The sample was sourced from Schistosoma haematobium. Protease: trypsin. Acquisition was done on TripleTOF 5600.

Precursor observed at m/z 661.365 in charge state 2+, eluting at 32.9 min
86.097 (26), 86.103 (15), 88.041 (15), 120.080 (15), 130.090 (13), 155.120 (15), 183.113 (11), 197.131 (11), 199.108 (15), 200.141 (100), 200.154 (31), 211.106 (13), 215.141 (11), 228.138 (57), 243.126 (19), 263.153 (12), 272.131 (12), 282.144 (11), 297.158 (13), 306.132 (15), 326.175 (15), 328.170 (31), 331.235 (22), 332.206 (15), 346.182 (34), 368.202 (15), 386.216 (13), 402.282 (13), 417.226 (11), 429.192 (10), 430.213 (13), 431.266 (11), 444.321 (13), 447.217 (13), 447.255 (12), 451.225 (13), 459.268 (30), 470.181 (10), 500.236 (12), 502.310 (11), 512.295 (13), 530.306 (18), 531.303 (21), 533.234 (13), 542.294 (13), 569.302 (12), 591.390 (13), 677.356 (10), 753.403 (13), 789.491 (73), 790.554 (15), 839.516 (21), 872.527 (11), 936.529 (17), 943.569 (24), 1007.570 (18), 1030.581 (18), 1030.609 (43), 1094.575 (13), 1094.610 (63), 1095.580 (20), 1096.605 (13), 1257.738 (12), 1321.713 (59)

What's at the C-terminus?
Lysine [K].

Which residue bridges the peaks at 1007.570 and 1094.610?
The spacing of 87.040 matches serine (S), whose residue mass is 87.032.

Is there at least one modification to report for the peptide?
Yes, specifically oxidation on M5.

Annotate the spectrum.
y3	331.235
y4	444.321
y5	591.390
y7	789.491
y8	936.529
y9	1007.570
y10	1094.610
b2	228.138
b5	533.234
y8-CH4SO	872.527
y9-CH4SO	943.569
b2-NH3	211.106
b3-H2O	297.158
a2	200.141
immonium L/I	86.097
immonium F	120.080

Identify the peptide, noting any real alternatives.
1. NISAM[Oxidation]PTFIAIK | 0.99